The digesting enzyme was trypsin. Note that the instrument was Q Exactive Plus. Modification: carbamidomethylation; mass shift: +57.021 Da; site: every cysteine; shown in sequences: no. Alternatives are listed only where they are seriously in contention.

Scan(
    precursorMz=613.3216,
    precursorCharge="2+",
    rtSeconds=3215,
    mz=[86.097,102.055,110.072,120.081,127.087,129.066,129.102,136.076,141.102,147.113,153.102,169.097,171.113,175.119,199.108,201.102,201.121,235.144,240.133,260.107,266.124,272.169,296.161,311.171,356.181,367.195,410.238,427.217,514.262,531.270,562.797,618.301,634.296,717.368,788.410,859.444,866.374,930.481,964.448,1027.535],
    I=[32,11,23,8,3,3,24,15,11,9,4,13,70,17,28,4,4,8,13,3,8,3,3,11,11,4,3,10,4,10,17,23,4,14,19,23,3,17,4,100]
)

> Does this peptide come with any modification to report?
Nope.

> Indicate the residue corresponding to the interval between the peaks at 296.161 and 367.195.
The observed gap, 71.034, agrees with the residue mass of alanine (A), 71.037.

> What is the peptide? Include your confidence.
TPPAAAVSPMQR
Certainty: almost certain, 99%

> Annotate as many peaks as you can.
m/z 1027.54: y10
m/z 171.11: a2
m/z 199.11: b2
m/z 618.30: y5
m/z 859.44: y8
m/z 788.41: y7
m/z 562.80: y11 2+
m/z 175.12: y1
m/z 930.48: y9
m/z 717.37: y6
m/z 169.10: internal PA
m/z 240.13: internal PAA
m/z 311.17: internal PAAA
m/z 141.10: internal PA-CO
m/z 531.27: y4
m/z 367.20: b4
m/z 296.16: b3
m/z 410.24: internal PAAAV
m/z 260.11: internal MQ

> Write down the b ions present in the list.
b2, b3 and b4.

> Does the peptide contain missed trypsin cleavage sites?
None.

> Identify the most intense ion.
Peak m/z 1027.535 -> y10: the last 10 residues (PAAAVSPMQR), charge 1+.

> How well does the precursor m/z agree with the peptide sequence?
The calculated value is m/z 613.3215, and the resulting error is +0.1 ppm.